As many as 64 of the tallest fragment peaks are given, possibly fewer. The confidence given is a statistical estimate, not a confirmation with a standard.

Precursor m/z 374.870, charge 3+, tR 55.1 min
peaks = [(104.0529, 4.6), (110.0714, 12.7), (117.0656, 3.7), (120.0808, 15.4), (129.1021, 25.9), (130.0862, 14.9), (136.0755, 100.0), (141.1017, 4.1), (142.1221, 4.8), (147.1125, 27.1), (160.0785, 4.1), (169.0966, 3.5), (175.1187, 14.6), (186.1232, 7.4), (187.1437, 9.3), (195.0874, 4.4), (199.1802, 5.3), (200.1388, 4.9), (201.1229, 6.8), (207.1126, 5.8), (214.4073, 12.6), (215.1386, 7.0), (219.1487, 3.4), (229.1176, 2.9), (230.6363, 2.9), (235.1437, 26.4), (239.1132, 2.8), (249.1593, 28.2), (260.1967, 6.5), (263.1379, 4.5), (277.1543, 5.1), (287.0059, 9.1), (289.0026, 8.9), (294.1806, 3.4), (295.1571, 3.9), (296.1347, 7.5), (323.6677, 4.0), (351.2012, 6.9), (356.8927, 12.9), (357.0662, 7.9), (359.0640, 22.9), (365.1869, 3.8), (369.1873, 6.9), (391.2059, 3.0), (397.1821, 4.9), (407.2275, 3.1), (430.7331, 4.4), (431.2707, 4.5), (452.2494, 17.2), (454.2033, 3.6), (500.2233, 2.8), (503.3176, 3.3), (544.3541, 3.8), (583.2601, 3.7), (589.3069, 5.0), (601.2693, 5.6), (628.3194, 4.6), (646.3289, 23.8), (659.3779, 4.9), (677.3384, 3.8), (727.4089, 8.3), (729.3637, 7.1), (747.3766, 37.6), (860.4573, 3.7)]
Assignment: VYLTGHTGFK (prob. 0.99)
Theoretical neutral mass: 1121.5869 Da
Backbone bonds with an ion: 8 of 9
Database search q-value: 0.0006
Stretches of unproven order: V1-Y2
Peak identities:
| m/z | ion |
|---|---|
| 136.08 | immonium Y |
| 747.38 | y(7) |
| 147.11 | y(1) |
| 235.14 | a(2) |
| 129.10 | y(1)-H2O |
| 646.33 | y(6) |
| 452.25 | y(4) |
| 120.08 | immonium F |
| 130.09 | y(1)-NH3 |
| 110.07 | immonium H |
| 187.14 | internal-LT-CO |
| 296.13 | internal-TGH |
| 729.36 | y(7)-H2O |
| 215.14 | internal-LT |
| 351.20 | y(3) |
| 277.15 | y(2)-NH3 |
| 589.31 | y(5) |
| 397.18 | internal-TGHT |
| 628.32 | y(6)-H2O |
| 263.14 | b(2) |
| 195.09 | internal-GH |
| 430.73 | y(8)^2+ |
| 323.67 | y(6)^2+ |
| 295.16 | y(5)^2+ |
| 365.19 | y(7)-H2O^2+ |
| 860.46 | y(8) |
| 294.18 | y(2) |
| 239.11 | internal-HT |

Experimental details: Recorded for this sample: organism: microbial mat metagenome (Epsilon- and Gammaproteobacteria); material: filamentous microbial biofilm; setting: shallow-water marine gas vent, about 3 m depth; extract: total protein, Laemmli buffer and urea, in-gel trypsin digest; method: label-free nanoLC-MS/MS, C18, Q Exactive HF, data-dependent acquisition. Enzyme used for proteolysis: trypsin.